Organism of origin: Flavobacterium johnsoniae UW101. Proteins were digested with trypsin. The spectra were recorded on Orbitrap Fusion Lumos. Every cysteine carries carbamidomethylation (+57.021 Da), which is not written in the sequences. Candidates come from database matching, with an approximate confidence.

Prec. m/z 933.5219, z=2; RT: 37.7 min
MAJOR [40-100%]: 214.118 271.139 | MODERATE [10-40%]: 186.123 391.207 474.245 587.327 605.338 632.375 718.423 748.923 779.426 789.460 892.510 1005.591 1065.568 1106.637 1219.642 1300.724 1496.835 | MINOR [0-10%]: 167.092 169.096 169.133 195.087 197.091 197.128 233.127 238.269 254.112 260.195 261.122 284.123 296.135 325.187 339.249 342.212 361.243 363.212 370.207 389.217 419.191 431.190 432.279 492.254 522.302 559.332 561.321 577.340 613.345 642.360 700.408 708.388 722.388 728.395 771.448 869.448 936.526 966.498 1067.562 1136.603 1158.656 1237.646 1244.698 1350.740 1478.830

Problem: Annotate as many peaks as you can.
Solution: y2 +LK (260.195) | y3 +T (361.243) | y4 +A (432.279) | y5 +E (561.321) | y6 +F (708.388) | y7 +A (779.426) | y8 +I (892.510) | y9 +I (1005.591) | y10 +T (1106.637) | y12 +GH (1300.724) | y14 +PV (1496.835) | y14++ (748.923) | b2 +NV (214.118) | b3 +G (271.139) | b4 +V (370.207) | b12 (1158.656) | y11-H2O++ (613.345) | y14-H2O (1478.830) | b2-NH3 (197.091) | b3-NH3 (254.112) | b7-H2O (605.338) | a2 (186.123) | a4 (342.212) | internal-GH-CO (167.092) | internal-VP-CO (169.133) | internal-GH (195.087) | internal-VP (197.128) | internal-GHT (296.135) | internal-PVGH (391.207) | internal-AFEA (419.191) | internal-PVGHT (492.254)

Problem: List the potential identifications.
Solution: NVGVPVGHTIIAFEATLK (almost certain)